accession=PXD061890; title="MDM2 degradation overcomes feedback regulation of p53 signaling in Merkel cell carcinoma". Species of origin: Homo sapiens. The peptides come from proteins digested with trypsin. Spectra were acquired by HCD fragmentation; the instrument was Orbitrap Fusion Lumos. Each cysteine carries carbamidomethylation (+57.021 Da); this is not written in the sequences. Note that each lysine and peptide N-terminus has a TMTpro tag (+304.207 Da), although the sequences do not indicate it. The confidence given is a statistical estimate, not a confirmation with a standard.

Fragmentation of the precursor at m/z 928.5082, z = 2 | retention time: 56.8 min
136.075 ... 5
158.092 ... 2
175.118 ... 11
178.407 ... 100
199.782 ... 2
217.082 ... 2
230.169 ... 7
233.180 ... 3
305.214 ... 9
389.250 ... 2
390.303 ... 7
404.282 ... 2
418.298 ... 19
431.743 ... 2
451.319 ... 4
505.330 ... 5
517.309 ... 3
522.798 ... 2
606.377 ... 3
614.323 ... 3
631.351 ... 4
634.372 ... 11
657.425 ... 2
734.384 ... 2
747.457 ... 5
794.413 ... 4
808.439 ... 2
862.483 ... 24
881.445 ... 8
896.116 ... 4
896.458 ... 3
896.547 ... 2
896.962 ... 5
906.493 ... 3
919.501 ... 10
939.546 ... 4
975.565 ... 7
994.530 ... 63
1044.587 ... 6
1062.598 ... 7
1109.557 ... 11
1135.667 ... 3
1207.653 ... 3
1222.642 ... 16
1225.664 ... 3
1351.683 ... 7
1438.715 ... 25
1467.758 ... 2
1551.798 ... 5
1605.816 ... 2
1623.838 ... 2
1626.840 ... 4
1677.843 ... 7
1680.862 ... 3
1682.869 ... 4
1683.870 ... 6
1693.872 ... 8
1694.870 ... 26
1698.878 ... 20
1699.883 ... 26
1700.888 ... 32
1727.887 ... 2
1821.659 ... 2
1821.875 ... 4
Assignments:
- y1 +R, 175.118
- y3 +LT, 389.250
- y4 +Q, 517.309
- y5 +N, 631.351
- y6 +Y, 794.413
- y7 +S, 881.445
- y8 +L, 994.530
- y9 +D, 1109.557
- y10 +L, 1222.642
- y11 +E, 1351.683
- y12 +S, 1438.715
- b1 +L, 418.298
- b2 +S, 505.330
- b3 +E, 634.372
- b4 +L, 747.457
- b5 +D, 862.483
- b6 +L, 975.565
- b7 +S, 1062.598
- b8 +Y, 1225.664
- b10 +NQ, 1467.758
- y1-NH3, 158.092
- y5-NH3, 614.323
- b7-H2O, 1044.587
- b8-H2O, 1207.653
- a1, 390.303
- a3, 606.377
- prec-H2O 2+, 919.501
- internal-SE, 217.082
- Imm-Y, 136.075
- intact tag, 305.214
Candidates:
- LSELDLSYNQLTR | 99%
Mass error: +0.4 ppm; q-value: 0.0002; From protein: Leucine-rich repeats and immunoglobulin-like domains protein 2 (LRIG2, O94898); Order taken from the database: L11-T12